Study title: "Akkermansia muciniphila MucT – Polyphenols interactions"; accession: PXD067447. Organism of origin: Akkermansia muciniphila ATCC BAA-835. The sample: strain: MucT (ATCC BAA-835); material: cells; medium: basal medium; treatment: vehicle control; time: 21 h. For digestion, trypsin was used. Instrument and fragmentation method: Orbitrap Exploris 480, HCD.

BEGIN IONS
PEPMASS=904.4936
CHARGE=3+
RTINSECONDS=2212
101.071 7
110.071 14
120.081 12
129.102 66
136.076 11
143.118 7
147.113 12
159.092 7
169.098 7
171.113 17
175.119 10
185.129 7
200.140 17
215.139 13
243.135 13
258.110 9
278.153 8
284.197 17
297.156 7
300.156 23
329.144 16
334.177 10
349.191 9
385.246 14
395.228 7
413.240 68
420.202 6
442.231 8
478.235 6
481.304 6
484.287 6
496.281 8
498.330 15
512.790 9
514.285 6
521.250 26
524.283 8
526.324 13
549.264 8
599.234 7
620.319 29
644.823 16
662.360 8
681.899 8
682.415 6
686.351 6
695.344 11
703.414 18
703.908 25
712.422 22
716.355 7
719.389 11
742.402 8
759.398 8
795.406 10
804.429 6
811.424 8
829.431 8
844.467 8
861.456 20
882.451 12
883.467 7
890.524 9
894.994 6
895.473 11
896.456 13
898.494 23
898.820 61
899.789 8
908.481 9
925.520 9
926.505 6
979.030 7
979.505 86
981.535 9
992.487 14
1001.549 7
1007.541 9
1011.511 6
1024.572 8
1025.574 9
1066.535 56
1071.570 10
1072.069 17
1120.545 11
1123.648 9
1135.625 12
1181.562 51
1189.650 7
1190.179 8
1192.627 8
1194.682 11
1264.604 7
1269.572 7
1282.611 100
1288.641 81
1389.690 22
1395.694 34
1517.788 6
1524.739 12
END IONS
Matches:
* QEALKNAGIVVAKTPAQMGAALAEAMK | 0.99
Modified residues: none
Calculated monoisotopic mass: 2710.4510 Da
Precursor mass error: +2.9 ppm
Cleavages seen: 21 of 26
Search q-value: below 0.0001
Source protein: Succinate--CoA ligase [ADP-forming] subunit alpha (sucD, B2UMH4)
Location: 265-291
Organism: Akkermansia muciniphila
Order not fixed by the main ion series: Q1-E2, N6-A7, G8-I9, P15-A16
Peak annotations: y1+ +K (147.11); y2+ +M (278.15); y3+ +A (349.19); y4+ +E (478.24); y5+ +A (549.26); y6+ +L (662.36); y8+ +AA (804.43); y9+ +G (861.46); y10+ +M (992.49); y11+ +Q (1120.55); y13+ +PA (1288.64); y13++ (644.82); y14+ +T (1389.69); y14++ (695.34); y15+ +K (1517.79); y15++ (759.40); y20++ (979.03); y22++ +NA (1071.57); y23++ +K (1135.63); b2+ +QE (258.11); b3+ +A (329.14); b4+ +L (442.23); b9+ (925.52); b10+ +V (1024.57); b10++ (512.79); b11+ +V (1123.65); b12+ +A (1194.68); b14++ +KT (712.42); b21++ (1025.57); y1-H2O+ (129.10); y7-NH3+ (716.36); y14-H2O++ (686.35); b6-NH3++ (334.18); b8-NH3+ (795.41); b9-NH3+ (908.48); b10-NH3+ (1007.54); b14-H2O++ (703.41); b14-NH3++ (703.91); b20-NH3++ (981.54); a1+ (101.07); precursor-H2O+++ (898.49); precursor-NH3+++ (898.82); PAQ internal (297.16); y22++ isotope (1072.07)
Probably mixed in: IGIEITDSPYVVTNMR/2 at m/z 904.47, with b2+ (171.11); y1+ (175.12); b3+ (284.20); b4+ (413.24); y3+ (420.20); y4+ (521.25); b5+ (526.32); y5+ (620.32); y6+ (719.39); b7+ (742.40); b8+ (829.43); y7+ (882.45); y8+ (979.51); y9+ (1066.54); y10+ (1181.56); y11+ (1282.61); y12+ (1395.69); y13+ (1524.74)